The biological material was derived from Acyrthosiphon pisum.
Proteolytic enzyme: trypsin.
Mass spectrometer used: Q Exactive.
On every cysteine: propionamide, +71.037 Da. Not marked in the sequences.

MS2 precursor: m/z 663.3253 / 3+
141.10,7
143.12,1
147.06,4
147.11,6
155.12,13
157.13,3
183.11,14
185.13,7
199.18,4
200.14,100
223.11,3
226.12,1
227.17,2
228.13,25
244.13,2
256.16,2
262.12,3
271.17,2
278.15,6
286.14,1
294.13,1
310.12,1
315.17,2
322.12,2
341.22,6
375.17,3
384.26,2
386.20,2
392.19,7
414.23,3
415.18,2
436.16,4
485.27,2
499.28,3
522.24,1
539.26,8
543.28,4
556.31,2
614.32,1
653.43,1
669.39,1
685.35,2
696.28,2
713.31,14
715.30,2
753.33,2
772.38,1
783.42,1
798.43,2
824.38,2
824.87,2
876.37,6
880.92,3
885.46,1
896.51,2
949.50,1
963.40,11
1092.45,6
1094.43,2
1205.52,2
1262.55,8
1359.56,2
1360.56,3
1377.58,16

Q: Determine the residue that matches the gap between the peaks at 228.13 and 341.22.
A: The separation is 113.09, consistent with leucine or isoleucine (L/I) at residue mass 113.08.

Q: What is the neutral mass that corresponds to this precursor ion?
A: It comes to 1986.954 Da, via (m/z − 1.00728) × 3.

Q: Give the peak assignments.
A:
147.11	y1 +K
278.15	y2 +M
392.19	y3 +N
539.26	y4 +F
713.31	y5 +C
876.37	y6 +Y
963.40	y7 +S
1092.45	y8 +E
1205.52	y9 +L
1262.55	y10 +G
1377.58	y11 +N[Deamidated]
753.33	y12 2+ +K
824.38	y14 2+ +AA
880.92	y15 2+ +I
228.13	b2 +NI
341.22	b3 +I
896.51	b9
375.17	y3-NH3
522.24	y4-NH3
696.28	y5-NH3
1359.56	y11-H2O
200.14	a2
157.13	internal IA-CO
185.13	internal IA
199.18	internal II-CO
227.17	internal II
244.13	internal KN[Deamidated]
256.16	internal IAA
262.12	internal FN
271.17	internal AAK
286.14	internal N[Deamidated]GL
294.13	internal CF-CO
315.17	internal AKN[Deamidated]
322.12	internal CF
384.26	internal IAAK
386.20	internal AAKN[Deamidated]
414.23	internal KN[Deamidated]GL
415.18	internal N[Deamidated]GLE
436.16	internal CFN
824.87	y14 2+ isotope
1360.56	y11-H2O isotope

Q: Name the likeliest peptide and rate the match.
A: NIIAAKN[Deamidated]GLESYCFNMK - 0.99

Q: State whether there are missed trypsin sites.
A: No cut occurred after K6, so the count is 1.

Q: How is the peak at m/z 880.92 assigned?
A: Ion y15 2+ is the peak at m/z 880.92: the last 15 residues (IAAKNGLESYCFNMK), charge 2+.

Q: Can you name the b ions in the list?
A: b2, b3 and b9.